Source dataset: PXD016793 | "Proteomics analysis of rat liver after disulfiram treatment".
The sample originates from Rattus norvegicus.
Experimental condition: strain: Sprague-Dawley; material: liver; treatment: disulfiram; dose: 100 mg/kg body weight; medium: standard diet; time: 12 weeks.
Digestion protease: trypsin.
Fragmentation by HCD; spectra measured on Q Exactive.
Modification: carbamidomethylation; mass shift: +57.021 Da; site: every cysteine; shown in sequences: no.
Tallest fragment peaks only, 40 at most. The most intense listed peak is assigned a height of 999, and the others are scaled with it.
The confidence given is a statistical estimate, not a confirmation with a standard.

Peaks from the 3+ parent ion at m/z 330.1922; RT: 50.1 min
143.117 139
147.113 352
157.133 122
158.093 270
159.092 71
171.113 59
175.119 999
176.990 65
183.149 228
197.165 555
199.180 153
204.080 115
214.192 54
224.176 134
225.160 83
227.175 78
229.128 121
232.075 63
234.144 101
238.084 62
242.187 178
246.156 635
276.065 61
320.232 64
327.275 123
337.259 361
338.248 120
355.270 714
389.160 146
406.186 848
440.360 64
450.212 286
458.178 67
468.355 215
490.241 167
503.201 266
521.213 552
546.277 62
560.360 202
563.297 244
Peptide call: KLILDCAR (99%)
Modifications: only the fixed ones; Molecular formula: C42H77N13O12S; Error: +1.2 ppm; Explained intensity: 68%; Bond coverage: 6 of 7; Source protein: Transketolase (Tkt, P50137); Observed mass: 987.555 Da
Identified fragments:
143.117 139 unassigned
147.113 352 unassigned
157.133 122 unassigned
158.093 270 y1-NH3+
159.092 71 unassigned
171.113 59 unassigned
175.119 999 y1+
176.990 65 unassigned
183.149 228 unassigned
197.165 555 unassigned
199.180 153 internal-LI-CO
204.080 115 internal-CA-CO
214.192 54 a2+
224.176 134 b2-H2O+
225.160 83 b2-NH3+
227.175 78 internal-LI
229.128 121 y2-NH3+
232.075 63 internal-CA
234.144 101 unassigned
238.084 62 unassigned
242.187 178 b2+
246.156 635 y2+
276.065 61 internal-DC
320.232 64 unassigned
327.275 123 a3+
337.259 361 b3-H2O+
338.248 120 unassigned
355.270 714 b3+
389.160 146 y3-NH3+
406.186 848 y3+
440.360 64 a4+
450.212 286 unassigned
458.178 67 unassigned
468.355 215 b4+
490.241 167 unassigned
503.201 266 y4-H2O+
521.213 552 y4+
546.277 62 unassigned
560.360 202 unassigned
563.297 244 unassigned